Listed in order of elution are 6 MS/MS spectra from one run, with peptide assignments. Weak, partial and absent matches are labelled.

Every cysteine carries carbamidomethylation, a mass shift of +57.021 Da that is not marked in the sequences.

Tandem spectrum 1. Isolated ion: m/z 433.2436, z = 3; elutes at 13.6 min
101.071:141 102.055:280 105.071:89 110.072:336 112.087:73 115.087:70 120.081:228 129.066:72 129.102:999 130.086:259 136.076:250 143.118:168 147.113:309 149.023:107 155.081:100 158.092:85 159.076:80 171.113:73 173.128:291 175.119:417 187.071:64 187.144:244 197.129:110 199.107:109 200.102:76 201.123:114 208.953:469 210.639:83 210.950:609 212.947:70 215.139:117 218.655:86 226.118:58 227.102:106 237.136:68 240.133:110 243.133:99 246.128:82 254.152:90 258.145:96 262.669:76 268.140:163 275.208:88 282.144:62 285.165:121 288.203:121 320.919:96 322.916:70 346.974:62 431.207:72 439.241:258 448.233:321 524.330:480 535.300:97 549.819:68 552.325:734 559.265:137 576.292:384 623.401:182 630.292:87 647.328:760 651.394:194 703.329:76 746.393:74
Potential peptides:
  QRPGLVAQCLR | confident
Share of listed intensity explained: 40%
Protein: E3 ubiquitin-protein ligase HECTD3 (HECTD3, Q5T447)
Precursor neutral mass: 1296.709 Da
Residues whose order the peaks leave open: Q1-R2, P3-G4
Explained peaks: a1 at 101.071 | imm R-NH3 at 112.087 | y1-NH3 at 158.092 | y1 at 175.119 | b2-NH3 at 268.140 | b2 at 285.165 | y2 at 288.203 | y3-NH3 at 431.207 | b4 at 439.241 | y3 at 448.233 | a5 at 524.330 | b5-NH3 at 535.300 | b5 at 552.325 | y4-NH3 at 559.265 | y4 at 576.292 | a6 at 623.401 | y5 at 647.328 | b6 at 651.394 | y6 at 746.393

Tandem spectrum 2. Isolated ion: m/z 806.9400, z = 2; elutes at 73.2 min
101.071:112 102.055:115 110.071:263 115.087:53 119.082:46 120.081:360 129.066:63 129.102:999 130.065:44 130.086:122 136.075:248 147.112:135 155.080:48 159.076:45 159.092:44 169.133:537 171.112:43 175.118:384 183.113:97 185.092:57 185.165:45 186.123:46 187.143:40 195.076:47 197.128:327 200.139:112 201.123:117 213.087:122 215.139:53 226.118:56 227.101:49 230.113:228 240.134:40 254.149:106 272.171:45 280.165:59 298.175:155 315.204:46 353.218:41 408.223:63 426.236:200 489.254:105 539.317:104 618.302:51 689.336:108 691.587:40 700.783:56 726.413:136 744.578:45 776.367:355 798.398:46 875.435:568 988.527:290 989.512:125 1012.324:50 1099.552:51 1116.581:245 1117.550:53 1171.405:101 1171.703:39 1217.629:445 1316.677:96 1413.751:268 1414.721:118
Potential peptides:
  AKPVTQIVSAEAWGR | fairly confident
Share of listed intensity explained: 43%
Precursor neutral mass: 1611.865 Da
Residues whose order the peaks leave open: A1-K2, A12-G14
Explained peaks: imm Q at 101.071 | imm E at 102.055 | imm W at 159.092 | y1 at 175.118 | b2-NH3 at 183.113 | b2 at 200.139 | b3-NH3 at 280.165 | PVT internal at 298.175 | PVTQ internal at 426.236 | y4 at 489.254 | PVTQI internal at 539.317 | y5 at 618.302 | y6 at 689.336 | y7 at 776.367 | y8 at 875.435 | y9 at 988.527 | y10-NH3 at 1099.552 | y10 at 1116.581 | y11 at 1217.629 | y12 at 1316.677 | y13 at 1413.751

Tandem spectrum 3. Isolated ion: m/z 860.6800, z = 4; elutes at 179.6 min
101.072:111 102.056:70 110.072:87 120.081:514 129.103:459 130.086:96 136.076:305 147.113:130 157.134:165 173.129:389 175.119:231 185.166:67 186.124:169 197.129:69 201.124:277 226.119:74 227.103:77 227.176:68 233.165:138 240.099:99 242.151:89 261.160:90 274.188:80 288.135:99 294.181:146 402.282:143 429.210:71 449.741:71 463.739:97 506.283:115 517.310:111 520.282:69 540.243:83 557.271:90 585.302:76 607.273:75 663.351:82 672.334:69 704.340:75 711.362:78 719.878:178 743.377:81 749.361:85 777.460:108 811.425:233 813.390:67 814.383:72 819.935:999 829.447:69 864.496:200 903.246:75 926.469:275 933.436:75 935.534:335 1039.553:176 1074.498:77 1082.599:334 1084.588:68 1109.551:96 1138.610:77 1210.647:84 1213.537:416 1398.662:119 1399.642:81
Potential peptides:
  LSGSARPQELVGTFIQ(deam)QEVGKPEDEASGSFFK | tentative
  LSGSARPQELVGTFIQQ(deam)EVGKPEDEASGSFFK | tentative
  LSGSARPQELVGTFIQQEVGKPEDEASGSFFK with an M+1 precursor | doubtful
Protein: Protein transport protein Sec16A (SEC16A, O15027)
Precursor neutral mass: 3438.691 Da
Explained peaks for the first candidate: imm Q at 101.072 | imm E at 102.056 | imm F at 120.081 | y1-H2O at 129.103 | y1-NH3 at 130.086 | y1 at 147.113 | a2 at 173.129 | b2 at 201.124 | y2 at 294.181 | b9++ at 463.739 | b10++ at 520.282 | y5 at 585.302 | y11++ at 607.273 | y6 at 672.334 | y7 at 743.377 | y14++ at 749.361 | b9 at 926.469 | y17-H2O++ at 933.436 | b10 at 1039.553 | y31+++ at 1109.551 | b11 at 1138.610 | y11 at 1213.537 | y13 at 1398.662

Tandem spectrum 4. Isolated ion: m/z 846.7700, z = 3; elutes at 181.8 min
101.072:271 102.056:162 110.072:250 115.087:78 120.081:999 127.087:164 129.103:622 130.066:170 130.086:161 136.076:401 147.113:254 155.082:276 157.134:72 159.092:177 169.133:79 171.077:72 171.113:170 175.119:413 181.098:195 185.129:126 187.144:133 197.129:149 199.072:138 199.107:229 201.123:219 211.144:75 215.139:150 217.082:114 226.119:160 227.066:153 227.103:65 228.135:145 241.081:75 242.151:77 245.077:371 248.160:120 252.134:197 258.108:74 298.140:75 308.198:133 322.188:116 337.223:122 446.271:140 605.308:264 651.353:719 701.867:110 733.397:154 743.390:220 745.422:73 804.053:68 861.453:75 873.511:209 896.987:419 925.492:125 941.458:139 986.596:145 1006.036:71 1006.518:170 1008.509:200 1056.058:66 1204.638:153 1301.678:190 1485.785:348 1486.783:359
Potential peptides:
  EDVPTFGPPLPSPPVFQKGPEFR | confident
Share of listed intensity explained: 61%
Protein: Rap1 GTPase-activating protein 2 (RAP1GAP2, Q684P5)
Precursor neutral mass: 2537.288 Da
Residues whose order the peaks leave open: E1-D2, V3-F6, P8-L10, P11-S12, P14-V15, G19-P20
Explained peaks: imm Q at 101.072 | a1 at 102.056 | imm F at 120.081 | GP-CO internal at 127.087 | GP internal at 155.082 | VP-CO internal at 169.133 | PT-CO internal at 171.113 | y1 at 175.119 | PT-H2O internal at 181.098 | VP internal at 197.129 | PT internal at 199.107 | PL internal at 211.144 | a2 at 217.082 | y3++ at 226.119 | b2-H2O at 227.066 | PE internal at 227.103 | b2 at 245.077 | GPP internal at 252.134 | PPL internal at 308.198 | y2 at 322.188 | y5 at 605.308 | y11++ at 651.353 | y6 at 733.397 | y13++ at 743.390 | y7 at 861.453 | y16++ at 896.987 | y17++ at 925.492 | y8 at 1008.509 | y10 at 1204.638 | y11 at 1301.678 | y13 at 1485.785 | y13 13C at 1486.783

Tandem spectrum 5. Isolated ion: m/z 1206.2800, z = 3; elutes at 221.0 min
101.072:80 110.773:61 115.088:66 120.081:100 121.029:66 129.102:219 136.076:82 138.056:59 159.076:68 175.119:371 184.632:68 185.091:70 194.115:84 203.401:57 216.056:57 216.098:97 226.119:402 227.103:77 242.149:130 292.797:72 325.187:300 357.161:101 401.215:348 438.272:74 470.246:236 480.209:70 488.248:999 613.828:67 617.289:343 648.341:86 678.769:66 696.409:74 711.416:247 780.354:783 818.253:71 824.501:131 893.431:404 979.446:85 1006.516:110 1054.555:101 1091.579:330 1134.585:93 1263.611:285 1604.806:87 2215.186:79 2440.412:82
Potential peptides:
  KPCVLILDDATSALDANSQLQVEQLLYESPER with an M+1 precursor | fairly confident
Share of listed intensity explained: 68%
Protein: Antigen peptide transporter 1 (TAP1, Q03518)
Precursor neutral mass: 3615.818 Da (M+1 peak)
Residues whose order the peaks leave open: K1-I6, A10-T11, S12-V22, P30-E31
Explained peaks: imm Q at 101.072 | imm Y at 136.076 | SA internal at 159.076 | y1 at 175.119 | SP internal at 185.091 | SQ internal at 216.098 | PE internal at 227.103 | QL internal at 242.149 | PCV internal at 357.161 | y3 at 401.215 | PCVL internal at 470.246 | y4 at 488.248 | b11++ at 613.828 | y5 at 617.289 | b12-H2O++ at 648.341 | PCVLIL internal at 696.409 | b6 at 711.416 | y6 at 780.354 | b7 at 824.501 | y7 at 893.431 | y8 at 1006.516 | b9 at 1054.555 | y9 at 1134.585 | y10 at 1263.611

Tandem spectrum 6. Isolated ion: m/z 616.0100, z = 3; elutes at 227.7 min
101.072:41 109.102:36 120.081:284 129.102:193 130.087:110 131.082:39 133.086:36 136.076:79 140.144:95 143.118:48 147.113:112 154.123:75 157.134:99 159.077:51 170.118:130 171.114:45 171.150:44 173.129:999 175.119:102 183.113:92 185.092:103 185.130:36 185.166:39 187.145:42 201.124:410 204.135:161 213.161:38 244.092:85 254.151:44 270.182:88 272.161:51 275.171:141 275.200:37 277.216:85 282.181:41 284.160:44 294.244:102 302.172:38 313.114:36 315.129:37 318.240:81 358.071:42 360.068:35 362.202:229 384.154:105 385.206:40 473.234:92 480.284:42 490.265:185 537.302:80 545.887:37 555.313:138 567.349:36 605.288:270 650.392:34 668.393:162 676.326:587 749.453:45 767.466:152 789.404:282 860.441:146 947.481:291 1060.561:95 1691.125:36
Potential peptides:
  SLTTLGLVISALADQSAGK with an M+1 precursor | fairly confident
Share of listed intensity explained: 75%
Protein: Kinesin-like protein KIF13B (KIF13B, Q9NQT8)
Precursor neutral mass: 1845.008 Da (M+1 peak)
Residues whose order the peaks leave open: S1-L2, T4-V8
Explained peaks: imm Q at 101.072 | y1-H2O at 129.102 | y1-NH3 at 130.087 | SA-CO internal at 131.082 | LG-CO internal at 143.118 | y1 at 147.113 | AL-CO internal at 157.134 | SA internal at 159.077 | LG internal at 171.114 | a2 at 173.129 | b2-H2O at 183.113 | AL internal at 185.130 | LV-CO internal at 185.166 | b2 at 201.124 | y2 at 204.135 | LV internal at 213.161 | DQ internal at 244.092 | TLG-H2O internal at 254.151 | GLV internal at 270.182 | TLG internal at 272.161 | y3 at 275.171 | b3-H2O at 284.160 | b3 at 302.172 | ADQ internal at 315.129 | y4 at 362.202 | b4-H2O at 385.206 | y5-NH3 at 473.234 | y5 at 490.265 | b6-H2O at 555.313 | y6 at 605.288 | b7-H2O at 668.393 | y7 at 676.326 | b8-H2O at 767.466 | y8 at 789.404 | y9 at 860.441 | y10 at 947.481 | y11 at 1060.561

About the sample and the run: Taxon: Homo sapiens. The sample: material: peripheral blood mononuclear cells; treatment: inflammatory stimulation; extract: cytoplasmic protein fraction; method: Q Exactive, shotgun LC-MS/MS. Digestion of the proteins employed trypsin. Fragment ions were generated by HCD.